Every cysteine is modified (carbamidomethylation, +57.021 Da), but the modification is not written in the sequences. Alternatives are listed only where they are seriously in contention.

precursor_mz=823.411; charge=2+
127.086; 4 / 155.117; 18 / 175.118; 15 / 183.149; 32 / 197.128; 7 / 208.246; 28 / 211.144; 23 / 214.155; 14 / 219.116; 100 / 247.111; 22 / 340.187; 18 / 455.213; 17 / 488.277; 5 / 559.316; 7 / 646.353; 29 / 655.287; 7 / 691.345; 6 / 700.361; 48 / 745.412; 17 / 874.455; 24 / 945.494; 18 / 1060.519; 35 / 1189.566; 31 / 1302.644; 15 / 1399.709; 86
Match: M[Oxidation]VPLEDAEVSAELAR
Confidence: almost certain
Calculated monoisotopic mass: 1644.8029 Da
Bonds covered: 11 of 14
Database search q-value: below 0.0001
Precursor neutral mass: 1644.807 Da
Order taken from the database: M1-V2, E12-A14
Assignments: y1 = 175.118 | y4 = 488.277 | y5 = 559.316 | y6 = 646.353 | y7 = 745.412 | y8 = 874.455 | y9 = 945.494 | y10 = 1060.519 | y11 = 1189.566 | y12 = 1302.644 | y13 = 1399.709 | y13 2+ = 700.361 | b2 = 247.111 | y13-H2O 2+ = 691.345 | a2 = 219.116 | int(PL-CO) = 183.149 | int(VP) = 197.128 | int(PL) = 211.144 | int(PLE) = 340.187 | int(PLED) = 455.213 | int(PLEDAE) = 655.287

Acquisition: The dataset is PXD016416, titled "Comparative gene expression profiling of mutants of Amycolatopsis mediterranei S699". Sampled organism(s): Amycolatopsis mediterranei S699. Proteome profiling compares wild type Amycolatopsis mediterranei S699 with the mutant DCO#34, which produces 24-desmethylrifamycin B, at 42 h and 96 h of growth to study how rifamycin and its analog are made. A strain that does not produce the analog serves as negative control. Recorded for this sample: material: cells. Digestion protease: trypsin. Which instrument? Q Exactive.